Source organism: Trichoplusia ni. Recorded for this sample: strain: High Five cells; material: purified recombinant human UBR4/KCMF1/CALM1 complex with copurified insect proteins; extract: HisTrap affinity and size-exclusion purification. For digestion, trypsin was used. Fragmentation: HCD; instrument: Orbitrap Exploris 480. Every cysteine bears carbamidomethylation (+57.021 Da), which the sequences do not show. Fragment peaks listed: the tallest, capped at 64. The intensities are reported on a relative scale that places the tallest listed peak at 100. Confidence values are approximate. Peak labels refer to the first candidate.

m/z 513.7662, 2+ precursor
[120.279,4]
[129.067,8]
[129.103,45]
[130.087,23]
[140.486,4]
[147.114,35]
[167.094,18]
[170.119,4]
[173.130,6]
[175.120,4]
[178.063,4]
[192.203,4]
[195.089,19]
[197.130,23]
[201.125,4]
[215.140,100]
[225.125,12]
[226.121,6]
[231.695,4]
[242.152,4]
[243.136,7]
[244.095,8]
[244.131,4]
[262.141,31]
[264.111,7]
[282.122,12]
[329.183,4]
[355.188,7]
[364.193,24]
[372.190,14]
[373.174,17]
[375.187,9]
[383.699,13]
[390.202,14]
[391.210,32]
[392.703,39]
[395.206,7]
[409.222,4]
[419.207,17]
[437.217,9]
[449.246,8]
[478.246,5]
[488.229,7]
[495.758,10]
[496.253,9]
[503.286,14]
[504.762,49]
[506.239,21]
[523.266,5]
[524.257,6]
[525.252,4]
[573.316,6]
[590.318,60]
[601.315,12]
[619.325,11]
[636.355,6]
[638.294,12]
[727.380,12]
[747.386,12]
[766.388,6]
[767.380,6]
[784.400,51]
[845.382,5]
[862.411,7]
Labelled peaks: 147.114 y1 +K; 262.141 y2 +D; 390.202 y3 +Q; 503.286 y4 +I; 590.318 y5 +S; 727.380 y6 +H; 364.193 y6(2+); 784.400 y7 +G; 392.703 y7(2+); 449.246 y8(2+) +I; 243.136 b2 +EI; 437.217 b4 +GH; 129.103 y1-H2O; 130.087 y1-NH3; 244.131 y2-H2O; 372.190 y3-H2O; 373.174 y3-NH3; 355.188 y6-H2O(2+); 766.388 y7-H2O; 767.380 y7-NH3; 383.699 y7-H2O(2+); 225.125 b2-H2O; 419.207 b4-H2O; 506.239 b5-H2O; 619.325 b6-H2O; 747.386 b7-H2O; 862.411 b8-H2O; 215.140 a2; 409.222 a4; 504.762 prec-H2O(2+); 167.094 int. GH-CO; 173.130 int. SI-CO; 195.089 int. GH; 201.125 int. SI; 242.152 int. IQ; 244.095 int. QD; 264.111 int. GHS-H2O; 282.122 int. GHS; 329.183 int. SIQ; 395.206 int. IGHS
Putative IDs:
- EIGHSIQDK	99%
Mods: none
Chemical formula: C43H71N13O16
Calculated mass: 1025.5142 Da
Error: +3.6 ppm
Explained intensity: 80%
Bond coverage: 8 of 8
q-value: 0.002
Protein: Ankyrin-1-like isoform X1 (LOC113497879, A0A7E5VYS0)
Location: 2212-2220
Species: Trichoplusia ni
Residues whose order the peaks leave open: none